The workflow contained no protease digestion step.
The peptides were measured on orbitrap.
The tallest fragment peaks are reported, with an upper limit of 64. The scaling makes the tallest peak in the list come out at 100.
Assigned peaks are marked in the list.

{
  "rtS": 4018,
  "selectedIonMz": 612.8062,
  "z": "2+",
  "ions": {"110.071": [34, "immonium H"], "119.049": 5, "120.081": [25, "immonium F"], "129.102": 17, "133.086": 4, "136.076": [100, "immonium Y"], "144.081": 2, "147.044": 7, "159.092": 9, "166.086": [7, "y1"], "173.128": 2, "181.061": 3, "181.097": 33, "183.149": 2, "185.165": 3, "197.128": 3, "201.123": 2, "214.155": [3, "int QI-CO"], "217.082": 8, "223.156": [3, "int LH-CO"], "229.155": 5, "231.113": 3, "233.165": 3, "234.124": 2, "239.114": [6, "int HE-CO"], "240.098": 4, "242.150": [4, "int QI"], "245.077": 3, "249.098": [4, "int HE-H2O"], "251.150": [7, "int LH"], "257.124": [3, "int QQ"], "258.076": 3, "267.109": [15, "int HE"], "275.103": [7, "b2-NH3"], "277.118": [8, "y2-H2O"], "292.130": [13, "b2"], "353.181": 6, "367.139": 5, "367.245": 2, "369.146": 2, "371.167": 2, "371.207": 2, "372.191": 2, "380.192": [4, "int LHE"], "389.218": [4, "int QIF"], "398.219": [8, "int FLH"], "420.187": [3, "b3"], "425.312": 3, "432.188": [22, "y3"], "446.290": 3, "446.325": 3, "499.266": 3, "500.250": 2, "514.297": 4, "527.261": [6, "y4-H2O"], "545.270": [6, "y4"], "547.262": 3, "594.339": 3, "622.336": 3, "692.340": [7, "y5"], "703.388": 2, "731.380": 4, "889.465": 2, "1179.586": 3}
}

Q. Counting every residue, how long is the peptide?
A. Its length is 9 residues.

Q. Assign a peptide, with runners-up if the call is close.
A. YQQIFLHEF (confident, 99%)

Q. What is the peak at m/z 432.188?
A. Ion y3 is the peak at m/z 432.188: the last 3 residues (HEF), charge 1+.

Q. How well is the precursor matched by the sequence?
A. The theoretical m/z is 612.8060, which gives an error of +0.3 ppm.